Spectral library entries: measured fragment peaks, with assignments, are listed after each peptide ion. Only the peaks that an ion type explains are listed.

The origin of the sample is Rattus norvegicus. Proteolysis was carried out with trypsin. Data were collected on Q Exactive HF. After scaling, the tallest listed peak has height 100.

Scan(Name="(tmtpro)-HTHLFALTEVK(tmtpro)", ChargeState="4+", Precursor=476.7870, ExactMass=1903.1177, MZ=np.array([110.071,305.214,442.273,451.320,543.321,550.388,652.385,662.371,679.430,680.380,765.469,793.464,912.537,940.532,1011.569,1124.654,1207.691]), height=np.array([7,7,4,100,5,16,14,6,3,35,11,32,13,33,47,5,21]), annotation=["H immonium","whole tag","b1","y1","b2","y2","a3","b3-H2O","y3","b3","a4","b4","a5","b5","b6","b7","b8-H2O"])
Posterior probability: 0.99